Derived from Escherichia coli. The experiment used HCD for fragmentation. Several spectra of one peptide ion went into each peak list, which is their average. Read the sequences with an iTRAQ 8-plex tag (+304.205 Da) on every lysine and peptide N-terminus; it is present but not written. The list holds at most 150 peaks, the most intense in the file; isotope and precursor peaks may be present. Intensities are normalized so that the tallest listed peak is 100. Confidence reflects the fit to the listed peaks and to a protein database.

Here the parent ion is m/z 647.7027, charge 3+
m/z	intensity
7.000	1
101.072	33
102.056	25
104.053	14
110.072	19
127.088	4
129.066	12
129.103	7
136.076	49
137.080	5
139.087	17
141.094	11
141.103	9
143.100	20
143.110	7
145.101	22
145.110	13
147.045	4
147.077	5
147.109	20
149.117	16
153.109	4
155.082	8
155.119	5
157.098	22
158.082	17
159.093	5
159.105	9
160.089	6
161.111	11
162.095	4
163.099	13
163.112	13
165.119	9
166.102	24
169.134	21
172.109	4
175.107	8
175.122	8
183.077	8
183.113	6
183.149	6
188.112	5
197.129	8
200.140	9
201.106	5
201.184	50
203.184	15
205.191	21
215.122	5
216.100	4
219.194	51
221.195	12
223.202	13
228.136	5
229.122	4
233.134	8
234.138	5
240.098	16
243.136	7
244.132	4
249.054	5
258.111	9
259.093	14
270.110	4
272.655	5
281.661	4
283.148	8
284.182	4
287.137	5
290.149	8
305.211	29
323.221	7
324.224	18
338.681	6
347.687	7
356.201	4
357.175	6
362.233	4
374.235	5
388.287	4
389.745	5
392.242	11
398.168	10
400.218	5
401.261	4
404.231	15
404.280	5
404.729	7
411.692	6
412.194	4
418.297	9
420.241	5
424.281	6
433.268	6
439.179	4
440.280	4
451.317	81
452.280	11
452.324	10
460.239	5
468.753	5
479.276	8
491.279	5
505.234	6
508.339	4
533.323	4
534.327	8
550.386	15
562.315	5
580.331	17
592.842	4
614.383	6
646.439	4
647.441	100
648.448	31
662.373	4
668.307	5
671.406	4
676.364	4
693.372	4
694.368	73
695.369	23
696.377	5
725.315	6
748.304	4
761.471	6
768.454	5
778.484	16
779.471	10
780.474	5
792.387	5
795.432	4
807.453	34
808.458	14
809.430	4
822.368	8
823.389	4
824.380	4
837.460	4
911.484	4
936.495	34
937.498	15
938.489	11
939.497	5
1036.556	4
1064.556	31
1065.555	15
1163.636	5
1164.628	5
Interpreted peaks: 451.317 is y1, 694.368 is b4, 936.495 is b6, 807.453 is b5, 101.072 is immonium Q, 1064.556 is b7, 305.211 is tag ion, 102.056 is immonium E, 695.369 is b4 M+1, 324.224 is y3^2, 580.331 is b3, 778.484 is y4, 550.386 is y2, 1065.555 is b7 M+1, 937.498 is b6 M+1, 808.458 is b5 M+1, 104.053 is immonium M, 392.242 is b1, 938.489 is b6 M+2, 452.324 is y1 M+1, 479.276 is b2, 357.175 is internal NIE, 1163.636 is b8, 389.745 is y4^2, 1164.628 is b8 M+1, 696.377 is b4 M+2, 562.315 is b3-H2O, 939.497 is b6 M+3, 676.364 is b4-H2O, 1036.556 is a7
Candidate: SSTNIEQVMPVK (confident, 99%)
Mods: only the fixed ones | Molecular formula: C70[13C]14H145N21[15N]2O26S | Share of listed intensity explained: 33% | Cleavages seen: 11 of 11 | Order not shown by the fragments: none